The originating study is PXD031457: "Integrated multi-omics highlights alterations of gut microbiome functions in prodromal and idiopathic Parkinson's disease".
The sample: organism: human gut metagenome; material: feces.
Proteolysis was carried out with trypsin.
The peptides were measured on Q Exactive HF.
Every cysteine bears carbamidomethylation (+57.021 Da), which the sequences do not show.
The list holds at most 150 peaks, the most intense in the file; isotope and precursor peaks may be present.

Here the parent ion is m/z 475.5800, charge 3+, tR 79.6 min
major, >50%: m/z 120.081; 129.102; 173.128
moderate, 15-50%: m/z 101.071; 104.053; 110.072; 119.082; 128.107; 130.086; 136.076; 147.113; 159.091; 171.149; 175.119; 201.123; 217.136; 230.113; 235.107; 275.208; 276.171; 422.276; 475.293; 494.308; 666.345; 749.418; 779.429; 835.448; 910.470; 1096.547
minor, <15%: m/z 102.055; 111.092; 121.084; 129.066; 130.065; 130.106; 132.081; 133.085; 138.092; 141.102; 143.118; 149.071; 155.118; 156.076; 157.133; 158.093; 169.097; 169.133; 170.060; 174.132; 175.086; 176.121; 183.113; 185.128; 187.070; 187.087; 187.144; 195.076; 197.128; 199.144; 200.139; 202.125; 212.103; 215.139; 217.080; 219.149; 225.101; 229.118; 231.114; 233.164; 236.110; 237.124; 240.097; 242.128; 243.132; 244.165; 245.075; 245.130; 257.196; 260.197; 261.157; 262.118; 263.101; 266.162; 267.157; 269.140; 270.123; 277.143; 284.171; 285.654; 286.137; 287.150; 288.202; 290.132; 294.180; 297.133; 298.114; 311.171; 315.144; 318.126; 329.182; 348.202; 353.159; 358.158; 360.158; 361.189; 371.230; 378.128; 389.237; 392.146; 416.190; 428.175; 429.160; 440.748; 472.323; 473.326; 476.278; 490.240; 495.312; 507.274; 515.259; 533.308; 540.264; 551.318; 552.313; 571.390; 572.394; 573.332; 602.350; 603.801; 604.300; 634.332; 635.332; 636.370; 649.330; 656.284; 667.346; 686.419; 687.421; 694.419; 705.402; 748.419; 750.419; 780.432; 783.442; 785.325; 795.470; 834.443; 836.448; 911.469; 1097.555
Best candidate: VTQWMIDEFKK (50%) / VTQWMLDEFKK (50%)
Neutral mass: 1423.718 Da
Peak identities, assuming the first:
| m/z | ion |
|---|---|
| 147.113 | y1 |
| 275.208 | y2 |
| 422.276 | y3 |
| 551.318 | y4 |
| 666.345 | y5 |
| 779.429 | y6 |
| 910.470 | y7 |
| 1096.547 | y8 |
| 201.123 | b2 |
| 329.182 | b3 |
| 515.259 | b4 |
| 129.102 | y1-H2O |
| 130.086 | y1-NH3 |
| 257.196 | y2-H2O |
| 533.308 | y4-H2O |
| 267.157 | y4-H2O^2 |
| 540.264 | y8-NH3^2 |
| 603.801 | y9-H2O^2 |
| 604.300 | y9-NH3^2 |
| 183.113 | b2-H2O |
| 311.171 | b3-H2O |
| 173.128 | a2 |
| 358.158 | internal IDE |
| 360.158 | internal MID |
| 392.146 | internal DEF |
| 416.190 | internal TQW |
| 101.071 | imm Q |
| 102.055 | imm E |
| 104.053 | imm M |
| 120.081 | imm F |
| 159.091 | imm W |
| 121.084 | imm F+i |
| 130.106 | y1-H2O+i |
| 174.132 | a2+i |
| 202.125 | b2+i |
| 667.346 | y5+i |
| 780.432 | y6+i |
| 911.469 | y7+i |
| 1097.555 | y8+i |